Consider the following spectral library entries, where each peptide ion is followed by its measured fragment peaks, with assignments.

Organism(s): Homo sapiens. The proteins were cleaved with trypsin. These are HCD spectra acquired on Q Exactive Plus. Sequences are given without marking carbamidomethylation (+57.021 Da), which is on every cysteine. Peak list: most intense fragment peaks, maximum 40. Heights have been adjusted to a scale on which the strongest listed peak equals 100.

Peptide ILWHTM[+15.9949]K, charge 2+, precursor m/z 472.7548
102.056 25
110.071 40 imm(H)
120.081 17
129.066 26
129.102 88 y1-H2O
130.086 31 y1-NH3
136.075 25
147.113 37 y1
159.091 63 imm(W)
173.092 14
175.119 25
187.071 23
197.128 18
199.180 100 a2
213.087 13
215.139 32
227.175 18 b2
230.113 17
239.114 12 int. HT
243.134 16
258.108 32
260.196 16
294.148 16 y2
324.145 38 int. WH
326.171 20
331.197 24 y3-CH4SO
351.158 15 y5-NH3++
359.673 16 y5++
395.196 43 y3
425.193 13 int. WHT
450.245 11
468.255 21 y4-CH4SO
514.242 17 y4-H2O
532.253 43 y4
636.322 12
654.332 43 y5-CH4SO
717.364 20
718.333 46 y5
767.418 21 y6-CH4SO
831.416 16 y6
Confidence: confident

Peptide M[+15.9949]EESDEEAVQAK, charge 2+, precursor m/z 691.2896
101.071 14 imm(Q)
102.055 38 imm(E)
129.102 100 y1-H2O
130.087 21 y1-NH3
147.113 43 y1
167.082 15
175.119 14
185.056 17
185.092 40
195.077 16
199.071 14
213.088 35 b2-CH4SO
215.140 26
218.150 45 y2
249.090 73 a2
259.073 44 b2-H2O
275.208 15
277.085 85 b2
297.120 15
314.098 17
314.134 14
328.198 40 y3-H2O
329.181 51 y3-NH3
342.130 35 b3-CH4SO
346.208 59 y3
406.127 53 b3
445.276 42 y4
516.313 42 y5
532.190 17
572.179 14
622.769 17
631.256 13
645.357 31 y6
659.286 14
774.405 33 y7
889.423 30 y8
976.458 85 y9
1087.486 18 y10-H2O
1105.498 49 y10
1244.519 17
Confidence: probable

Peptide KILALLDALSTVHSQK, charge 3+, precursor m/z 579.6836
110.071 36 imm(H)
120.081 37
129.102 100 y1-H2O
130.086 15 y1-NH3
136.076 19
147.113 20 y1
157.134 18 int. LA-CO
173.128 11 int. LS-CO
175.119 16
185.128 25 int. LA
187.143 9
197.165 20
199.180 17 int. IL-CO
201.124 11 int. LS
227.175 14 int. IL
229.118 11 int. LD
298.212 27 int. ILA
300.153 8 int. LDA
342.203 8 int. LLD
362.203 23 y3
393.708 9 y7++
413.240 12 int. ALLD
425.214 11 int. STVH
426.308 7 b4
481.254 9 y4-H2O
484.276 7
499.261 34 y4
539.392 24 b5
598.331 14 y5
652.476 9 b6
699.379 22 y6
767.502 32 b7
768.395 7 y7-H2O
768.520 10
786.410 70 y7
838.541 27 b8
899.495 16 y8
970.529 15 y9
1085.556 19 y10
1198.644 9 y11
Confidence: confident

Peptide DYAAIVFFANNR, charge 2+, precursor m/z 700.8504
110.072 20
120.081 56 imm(F)
129.103 26
130.086 11
136.076 22 imm(Y)
143.118 9
147.113 18
157.134 42 int. AI-CO
175.119 20 y1
183.149 9
185.129 22 int. AI
201.124 13
229.116 7
235.107 8 int. YA
251.102 60 a2
263.101 8
279.098 77 b2
306.145 7 int. YAA
332.195 10
334.141 9
350.135 100 b3
403.205 9 y3
421.172 64 b4
445.278 7
474.242 21 y4
480.217 8
534.257 12 b5
621.311 31 y5
651.326 7
685.407 11
728.427 8
728.923 10
751.358 8 y6-NH3
768.378 79 y6
792.941 8
793.447 10
867.448 97 y7
980.532 43 y8
1051.571 25 y9
1122.611 13 y10
Confidence: confident

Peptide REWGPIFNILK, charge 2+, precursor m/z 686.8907
101.071 10
110.071 21
120.081 100 imm(F)
129.102 47 y1-H2O
130.086 22 y1-NH3
136.076 25
147.113 36 y1
173.128 18
175.119 15
183.149 16
187.144 37
201.123 10
211.144 9
215.139 8
228.134 9
233.165 44
240.134 34
258.145 13
260.197 28 y2
261.159 27
262.118 17
332.196 8
529.252 8 b4
739.388 38 b6
835.378 15
836.381 23
876.457 12
877.459 15
886.458 18 b7
966.414 10
967.422 24
1000.499 54 b8
1040.522 18
1085.590 28 a9
1110.559 9
1111.561 31
1113.586 21 b9
1114.490 16
1198.673 11 a10
1226.672 8 b10
Confidence: confident